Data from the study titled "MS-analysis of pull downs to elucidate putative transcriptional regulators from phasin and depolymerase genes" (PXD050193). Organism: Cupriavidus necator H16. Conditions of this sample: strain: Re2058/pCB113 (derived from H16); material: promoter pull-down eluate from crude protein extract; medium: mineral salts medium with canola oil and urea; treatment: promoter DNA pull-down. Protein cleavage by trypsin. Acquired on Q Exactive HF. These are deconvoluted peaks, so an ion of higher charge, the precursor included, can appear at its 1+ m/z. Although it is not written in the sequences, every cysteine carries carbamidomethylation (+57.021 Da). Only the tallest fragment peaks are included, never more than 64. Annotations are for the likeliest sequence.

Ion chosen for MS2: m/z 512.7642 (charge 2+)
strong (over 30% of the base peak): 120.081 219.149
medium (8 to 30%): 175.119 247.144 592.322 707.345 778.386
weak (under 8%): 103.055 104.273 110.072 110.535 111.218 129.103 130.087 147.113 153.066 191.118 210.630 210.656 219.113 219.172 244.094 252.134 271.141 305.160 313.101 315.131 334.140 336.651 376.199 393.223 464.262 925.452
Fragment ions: 120.081 [imm(F)]; 175.119 [y1]; 191.118 [internal-FA-CO]; 219.113 [internal-FA]; 219.149 [a2]; 244.094 [internal-ADG]; 247.144 [b2]; 271.141 [internal-GAAA]; 305.160 [y2-NH3]; 315.131 [internal-ADGA]; 334.140 [internal-FAD]; 376.199 [y3-NH3]; 393.223 [y3]; 464.262 [y4]; 592.322 [y6]; 707.345 [y7]; 778.386 [y8]; 925.452 [y9]
Sequences that fit:
- VFADGAAAFR [0.99]
Modifications: none
Backbone bonds with an ion: 7 of 9
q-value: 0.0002
Order taken from the database: G5-A6, A8-F9